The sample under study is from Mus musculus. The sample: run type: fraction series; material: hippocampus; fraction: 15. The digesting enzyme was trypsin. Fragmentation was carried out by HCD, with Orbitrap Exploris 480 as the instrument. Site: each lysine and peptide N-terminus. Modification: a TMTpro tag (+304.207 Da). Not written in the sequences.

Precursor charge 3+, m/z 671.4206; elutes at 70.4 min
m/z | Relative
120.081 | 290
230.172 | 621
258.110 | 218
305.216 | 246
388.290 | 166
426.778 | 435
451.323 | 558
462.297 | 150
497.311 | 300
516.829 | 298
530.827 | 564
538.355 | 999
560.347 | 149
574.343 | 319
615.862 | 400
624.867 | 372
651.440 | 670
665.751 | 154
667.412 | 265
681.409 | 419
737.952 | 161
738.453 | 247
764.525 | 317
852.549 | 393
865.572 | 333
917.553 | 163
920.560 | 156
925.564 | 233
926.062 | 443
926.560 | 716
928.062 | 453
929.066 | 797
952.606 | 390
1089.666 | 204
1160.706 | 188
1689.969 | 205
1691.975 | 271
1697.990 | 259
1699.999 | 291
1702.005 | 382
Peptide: KDAHSTLLSK (0.99)
PTMs: only the fixed ones | Theoretical neutral mass: 2011.2248 Da | Cleavages seen: 8 of 9 | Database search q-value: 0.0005 | Source protein: Protein NipSnap homolog 1 (Nipsnap1, O55125) | Precursor neutral mass: 2011.240 Da | Residues the ladder does not order: K1-D2
Annotated peaks:
whole tag 305.216
b2²⁺ 426.778
y1 451.323
b3²⁺ 462.297
b4²⁺ 530.827
y2 538.355
b5²⁺ 574.343
b6-H2O²⁺ 615.862
b6²⁺ 624.867
y3 651.440
p-NH3³⁺ 665.751
b7²⁺ 681.409
b8²⁺ 737.952
b8²⁺+i 738.453
y4 764.525
b2 852.549
y5 865.572
y6 952.606
y7 1089.666
y8 1160.706